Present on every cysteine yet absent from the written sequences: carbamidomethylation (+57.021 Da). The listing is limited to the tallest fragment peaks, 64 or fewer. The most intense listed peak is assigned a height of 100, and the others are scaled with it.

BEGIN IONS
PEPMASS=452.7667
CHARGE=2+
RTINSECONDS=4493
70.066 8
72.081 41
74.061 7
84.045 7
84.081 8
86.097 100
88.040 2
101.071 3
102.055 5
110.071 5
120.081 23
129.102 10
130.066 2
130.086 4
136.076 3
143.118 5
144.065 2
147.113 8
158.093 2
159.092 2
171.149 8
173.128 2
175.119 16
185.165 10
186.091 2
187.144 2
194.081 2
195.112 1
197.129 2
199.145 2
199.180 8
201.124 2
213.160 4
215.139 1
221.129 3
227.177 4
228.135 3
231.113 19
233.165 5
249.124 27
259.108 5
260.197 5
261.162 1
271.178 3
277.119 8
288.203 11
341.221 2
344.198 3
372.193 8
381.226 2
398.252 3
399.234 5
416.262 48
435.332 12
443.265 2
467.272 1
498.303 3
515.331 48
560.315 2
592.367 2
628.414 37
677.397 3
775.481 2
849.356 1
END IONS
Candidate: EFLVQLR
Posterior probability: 99%
Close rivals: nothing close
Mods: none
Source protein: E3 ubiquitin-protein ligase TRIM9 (TRIM9, Q9C026)
Location: 293-299
Taxon: Homo sapiens
Neutral mass: 903.519 Da
Residues the ladder does not order: none
Fragment matches: 72.08 is immonium V; 84.05 is immonium E-H2O; 86.10 is immonium L/I; 101.07 is immonium Q; 102.06 is a1; 120.08 is immonium F; 158.09 is y1-NH3; 175.12 is y1; 185.17 is internal-LV-CO; 213.16 is internal-LV; 228.14 is internal-VQ; 233.17 is internal-FL-CO; 249.12 is a2; 259.11 is b2-H2O; 261.16 is internal-FL; 271.18 is y2-NH3; 277.12 is b2; 288.20 is y2; 341.22 is internal-LVQ; 372.19 is b3-H2O; 398.25 is y3-H2O; 399.23 is y3-NH3; 416.26 is y3; 498.30 is y4-NH3; 515.33 is y4; 628.41 is y5; 775.48 is y6

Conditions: The sample originates from Homo sapiens. Conditions of this sample: material: cells; extract: anti-Flag immunoprecipitation. The peptides come from proteins digested with trypsin. Instrument used: Q Exactive HF. Fragmentation used: HCD.